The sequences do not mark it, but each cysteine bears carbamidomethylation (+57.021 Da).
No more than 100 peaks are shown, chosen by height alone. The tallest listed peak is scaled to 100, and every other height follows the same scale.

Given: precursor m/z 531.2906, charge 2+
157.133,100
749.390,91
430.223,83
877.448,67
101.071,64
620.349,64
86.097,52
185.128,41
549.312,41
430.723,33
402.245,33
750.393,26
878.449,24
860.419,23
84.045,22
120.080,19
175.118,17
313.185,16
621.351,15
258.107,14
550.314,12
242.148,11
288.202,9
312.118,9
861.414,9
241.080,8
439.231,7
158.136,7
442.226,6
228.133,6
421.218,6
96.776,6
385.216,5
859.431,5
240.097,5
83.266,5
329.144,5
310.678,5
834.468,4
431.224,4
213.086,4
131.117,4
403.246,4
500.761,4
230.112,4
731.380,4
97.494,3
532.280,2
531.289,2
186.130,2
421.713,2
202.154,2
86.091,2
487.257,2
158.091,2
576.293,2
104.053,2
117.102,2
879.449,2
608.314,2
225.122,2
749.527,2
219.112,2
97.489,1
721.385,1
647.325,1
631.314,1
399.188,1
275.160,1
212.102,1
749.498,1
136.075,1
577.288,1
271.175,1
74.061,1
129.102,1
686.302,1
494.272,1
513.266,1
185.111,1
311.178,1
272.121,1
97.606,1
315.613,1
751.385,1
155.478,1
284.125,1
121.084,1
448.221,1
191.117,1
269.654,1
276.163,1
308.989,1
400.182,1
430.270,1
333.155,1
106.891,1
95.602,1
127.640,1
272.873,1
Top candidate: AIQEAFNLR
Probability: 50%
Not ruled out: ALQEAFNLR - 50%
These differ only by I and L, which have the same mass.
Observed mass: 1060.567 Da
Assigned peaks for the first candidate: y1 = 175.118, y2 = 288.202, y3 = 402.245, y4 = 549.312, y4^2 = 275.160, y5 = 620.349, y5^2 = 310.678, y6 = 749.390, y7 = 877.448, y7^2 = 439.231, b2 = 185.128, b3 = 313.185, b4 = 442.226, b5 = 513.266, y1-17 = 158.091, y2-17 = 271.175, y3-17 = 385.216, y6-18 = 731.380, y7-18 = 859.431, y7-17 = 860.419, y7-18^2 = 430.223, y8-17^2 = 487.257, a2 = 157.133, precursor^2 = 531.289, internal AF-28 = 191.117, internal AF = 219.112, internal NL = 228.133, internal QE-28 = 230.112, internal QE-18 = 240.097, internal IQ = 242.148, internal QE = 258.107, internal QEA = 329.144, internal AFN = 333.155, immonium E-18 = 84.045, immonium L/I = 86.097, immonium Q = 101.071, immonium F = 120.080, immonium F 13C = 121.084, a2 13C = 158.136, b2 13C = 186.130, y5^2 13C = 311.178, y3 13C = 403.246, y7-18^2 13C = 430.723, y7-18^2 13C2 = 431.224, y4 13C = 550.314, y5 13C = 621.351, y6 13C = 750.393, y7 13C = 878.449, y7 13C2 = 879.449

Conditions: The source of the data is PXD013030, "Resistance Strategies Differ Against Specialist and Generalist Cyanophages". The sample: organism: Synechococcus; treatment: cyanophage infection. Enzyme used for proteolysis: trypsin. Spectra from Q Exactive, fragmentation method HCD.